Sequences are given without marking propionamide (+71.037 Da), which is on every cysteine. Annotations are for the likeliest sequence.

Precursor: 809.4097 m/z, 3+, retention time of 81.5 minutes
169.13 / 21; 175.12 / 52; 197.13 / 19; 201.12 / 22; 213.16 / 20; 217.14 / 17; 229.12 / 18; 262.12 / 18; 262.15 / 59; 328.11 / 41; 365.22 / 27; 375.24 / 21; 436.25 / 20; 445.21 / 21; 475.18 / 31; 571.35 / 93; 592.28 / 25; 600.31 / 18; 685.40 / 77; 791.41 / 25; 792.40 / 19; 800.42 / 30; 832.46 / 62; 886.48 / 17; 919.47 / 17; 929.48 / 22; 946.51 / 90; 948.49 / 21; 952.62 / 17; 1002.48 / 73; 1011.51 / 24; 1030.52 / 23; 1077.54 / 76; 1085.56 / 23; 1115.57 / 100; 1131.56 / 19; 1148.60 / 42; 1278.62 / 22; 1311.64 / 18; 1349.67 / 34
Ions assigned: 175.12: y(1) +R; 262.15: y(2) +S; 375.24: y(3) +I; 571.35: y(5) +PV; 685.40: y(6) +N; 832.46: y(7) +F; 946.51: y(8) +N; 1077.54: y(9) +M; 1148.60: y(10) +A; 1311.64: y(11) +Y; 600.31: b(5); 800.42: b(7) +TV; 1002.48: b(9) +SD; 1115.57: b(10) +L; 1278.62: b(11) +Y; 1349.67: b(12) +A; 929.48: y(8)-17; 1131.56: y(10)-17; 169.13: internal-PV-28; 197.13: internal-PV; 201.12: internal-VT; 213.16: internal-VI; 229.12: internal-EV; 262.12: internal-NF
Ranked matches:
  KGWEVTVSDLYAMNFNPVISR (99%)
Mods: none | Formula: C110H168N28O32S | Precursor mass error: -1.1 ppm | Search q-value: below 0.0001 | Source protein: NAD(P)H dehydrogenase [quinone] 1 (NQO1, A0AAA9TJ11) | Location: 68-88 | Organism: Bos taurus

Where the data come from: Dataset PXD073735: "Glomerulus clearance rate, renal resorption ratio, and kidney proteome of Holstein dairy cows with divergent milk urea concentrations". Species of origin: Bos taurus. Recorded for this sample: strain: German Holstein; material: kidney cortex and medulla; medium: total mixed ration, 15% crude protein. Enzyme used for proteolysis: trypsin. The instrument used was Q Exactive HF.